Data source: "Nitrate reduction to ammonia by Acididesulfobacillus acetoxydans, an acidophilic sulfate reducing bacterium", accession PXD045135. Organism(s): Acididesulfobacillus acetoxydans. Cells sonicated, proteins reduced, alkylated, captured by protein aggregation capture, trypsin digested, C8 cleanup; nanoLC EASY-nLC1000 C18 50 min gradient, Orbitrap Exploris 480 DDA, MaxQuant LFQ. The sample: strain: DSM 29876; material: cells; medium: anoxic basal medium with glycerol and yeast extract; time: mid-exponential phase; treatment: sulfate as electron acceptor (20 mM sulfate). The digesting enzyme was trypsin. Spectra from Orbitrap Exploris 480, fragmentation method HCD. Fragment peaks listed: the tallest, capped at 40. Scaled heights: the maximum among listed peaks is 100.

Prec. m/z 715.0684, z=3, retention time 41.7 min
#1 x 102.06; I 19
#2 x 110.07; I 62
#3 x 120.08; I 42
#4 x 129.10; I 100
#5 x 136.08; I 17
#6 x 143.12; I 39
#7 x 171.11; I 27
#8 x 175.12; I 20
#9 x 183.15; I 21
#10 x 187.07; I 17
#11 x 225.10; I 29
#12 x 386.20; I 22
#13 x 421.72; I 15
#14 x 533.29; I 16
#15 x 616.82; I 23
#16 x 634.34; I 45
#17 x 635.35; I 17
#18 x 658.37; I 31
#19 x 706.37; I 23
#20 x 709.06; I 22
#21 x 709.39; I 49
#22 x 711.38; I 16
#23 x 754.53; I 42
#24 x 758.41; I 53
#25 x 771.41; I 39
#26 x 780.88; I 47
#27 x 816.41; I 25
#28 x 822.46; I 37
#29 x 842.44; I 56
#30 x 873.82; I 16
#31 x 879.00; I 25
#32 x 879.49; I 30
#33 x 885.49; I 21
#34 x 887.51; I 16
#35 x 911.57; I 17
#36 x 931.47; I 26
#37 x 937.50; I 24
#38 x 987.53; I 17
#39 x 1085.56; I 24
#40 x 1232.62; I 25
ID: GLTDLKGLIFGSVAHTMLNR
Probability: 99%
Competing matches: nothing close
PTMs: none | Monoisotopic mass: 2142.1619 Da | Precursor mass error: +10.0 ppm | Intensity explained: 57% | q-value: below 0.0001 | Protein match: Universal stress protein (DEACI_1018, A0A8S0Y263) | Residues: 135-154 | Species: Acididesulfobacillus acetoxydans | Residues the ladder does not order: G1-L2, T3-D4, G7-I9, G11-V13, M17-N19
Explained peaks:
* 110.07 = H immonium
* 120.08 = F immonium
* 143.12 = a2
* 171.11 = b2
* 175.12 = y1
* 386.20 = y6++
* 421.72 = y7++
* 533.29 = y4
* 616.82 = y11++
* 634.34 = y5
* 658.37 = y18+++
* 709.06 = p-H2O+++
* 709.39 = p-NH3+++
* 758.41 = y14++
* 771.41 = y6
* 822.46 = y15++
* 842.44 = y7
* 879.00 = y16++
* 911.57 = b9
* 1085.56 = y10
* 1232.62 = y11